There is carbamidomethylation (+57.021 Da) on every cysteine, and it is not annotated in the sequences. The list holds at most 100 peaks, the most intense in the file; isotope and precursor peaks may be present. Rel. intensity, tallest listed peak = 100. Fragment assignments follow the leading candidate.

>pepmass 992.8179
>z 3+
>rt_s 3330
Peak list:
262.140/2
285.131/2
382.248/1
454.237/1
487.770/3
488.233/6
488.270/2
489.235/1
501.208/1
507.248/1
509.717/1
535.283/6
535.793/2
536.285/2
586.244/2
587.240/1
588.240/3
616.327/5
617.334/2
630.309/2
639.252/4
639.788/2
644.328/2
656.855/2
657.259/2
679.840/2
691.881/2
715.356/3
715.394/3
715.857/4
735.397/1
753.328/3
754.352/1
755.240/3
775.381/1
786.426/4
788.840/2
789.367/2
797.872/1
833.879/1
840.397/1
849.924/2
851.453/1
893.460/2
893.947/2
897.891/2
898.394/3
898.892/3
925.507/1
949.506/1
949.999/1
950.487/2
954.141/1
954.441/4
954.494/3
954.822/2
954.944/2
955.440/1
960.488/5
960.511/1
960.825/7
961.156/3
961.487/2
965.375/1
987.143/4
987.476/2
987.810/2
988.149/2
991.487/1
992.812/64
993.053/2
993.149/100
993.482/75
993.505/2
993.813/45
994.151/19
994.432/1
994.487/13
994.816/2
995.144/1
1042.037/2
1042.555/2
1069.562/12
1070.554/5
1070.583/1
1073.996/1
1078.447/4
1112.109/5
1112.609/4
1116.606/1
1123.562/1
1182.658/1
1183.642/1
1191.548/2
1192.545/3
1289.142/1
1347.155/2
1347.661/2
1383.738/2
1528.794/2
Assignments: y2 +DK = 262.140, y4 +PE = 488.233, y5 +K = 616.327, y6 +V = 715.394, y7 +A = 786.426, y9 +PW = 1069.562, y9(2+) = 535.283, y10 +L = 1182.658, y12(2+) +AE = 691.881, y16(2+) = 849.924, y17(2+) +S = 893.460, y24(2+) = 1289.142, b2 +FH = 285.131, b4 +DT = 501.208, b5 +S = 588.240, b6 +S[Phospho] = 755.240, b8 +PL = 965.375, b9 +L = 1078.447, b10 +I = 1191.548, b11(2+) +S = 639.788, b15(2+) = 797.872, b17(2+) +AE = 897.891, b18(2+) +L = 954.441, y8-H2O = 954.494, b6-H3PO4 = 657.259, b14-H2O(2+) = 753.328, b15-H2O(2+) = 788.840, parent-NH3(3+) = 987.143, parent(3+) = 992.812, y4 iso1 = 489.235, y5 iso1 = 617.334, b17(2+) iso1 = 898.394, b17(2+) iso2 = 898.892, b18(2+) iso1 = 954.944, b18(2+) iso2 = 955.440, parent-NH3(3+) iso1 = 987.476, parent-NH3(3+) iso2 = 987.810, parent-NH3(3+) iso3 = 988.149, parent(3+) iso1 = 993.149, parent(3+) iso2 = 993.482, parent(3+) iso3 = 993.813, b10 iso1 = 1192.545
Candidate: FHDTSS[Phospho]PLLISGTSAAELPWAVKPEDK (95%)
Modified residues: phosphorylation on S6; Calculated mass: 2975.4318 Da; Share of listed intensity explained: 73%; Bond coverage: 17 of 26; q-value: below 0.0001

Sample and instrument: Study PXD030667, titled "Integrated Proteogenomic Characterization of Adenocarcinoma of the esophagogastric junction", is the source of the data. The specimen is from Homo sapiens. Enzymatic digestion was performed using trypsin. Acquired on autoflex.